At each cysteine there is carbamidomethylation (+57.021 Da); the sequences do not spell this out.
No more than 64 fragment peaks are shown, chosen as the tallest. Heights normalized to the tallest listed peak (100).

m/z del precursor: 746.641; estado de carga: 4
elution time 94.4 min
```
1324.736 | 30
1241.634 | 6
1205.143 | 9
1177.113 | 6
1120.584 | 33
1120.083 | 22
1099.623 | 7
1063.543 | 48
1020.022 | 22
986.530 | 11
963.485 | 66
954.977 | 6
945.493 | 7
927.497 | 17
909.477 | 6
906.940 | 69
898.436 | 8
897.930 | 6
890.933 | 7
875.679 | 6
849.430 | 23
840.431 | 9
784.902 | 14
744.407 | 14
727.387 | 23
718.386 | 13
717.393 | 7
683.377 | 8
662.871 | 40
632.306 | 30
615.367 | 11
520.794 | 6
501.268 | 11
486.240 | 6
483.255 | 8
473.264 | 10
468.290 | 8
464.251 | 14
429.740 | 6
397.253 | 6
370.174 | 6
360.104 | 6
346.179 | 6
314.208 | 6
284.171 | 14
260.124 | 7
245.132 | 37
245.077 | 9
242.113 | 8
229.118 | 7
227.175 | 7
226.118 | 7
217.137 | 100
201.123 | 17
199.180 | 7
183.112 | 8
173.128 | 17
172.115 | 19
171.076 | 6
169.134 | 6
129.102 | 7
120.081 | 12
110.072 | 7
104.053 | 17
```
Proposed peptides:
- MITSAAGIISLLDEDEPQ[+0.9840]LKEFALHKL | fairly high, 90%
Chemical formula: C134H219N31O43S | Monoisotopic mass: 2982.5624 Da | Matched intensity: 73% | Backbone bonds with an ion: 13 of 26 | Protein: 26S proteasome non-ATPase regulatory subunit 1 (PSMD1, Q99460) | Residues: 1-27 | Neutral mass: 2982.535 Da
Peak labels: 397.253 = y3, 1324.736 = y11, 662.871 = y11^2, 784.902 = y13^2, 849.430 = y14^2, 906.940 = y15^2, 963.485 = y16^2, 1020.022 = y17^2, 1063.543 = y18^2, 1120.083 = y19^2, 1205.143 = y21^2, 245.132 = b2, 346.179 = b3, 632.306 = b7, 945.493 = b10, 718.386 = y12-18^2, 840.431 = y14-18^2, 897.930 = y15-18^2, 898.436 = y15-17^2, 954.977 = y16-17^2, 486.240 = b5-18, 727.387 = b8-18, 927.497 = b10-18, 217.137 = a2, 173.128 = int IS-28, 183.112 = int IS-18, 201.123 = int IS, 104.053 = imm(M), 110.072 = imm(H), 120.081 = imm(F), 1120.584 = y19^2 13C

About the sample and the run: The material is from Homo sapiens. Sample conditions: extract: K-GG peptide immunoprecipitation; dose: 10 mg protein input. MS2 fragmentation method: HCD.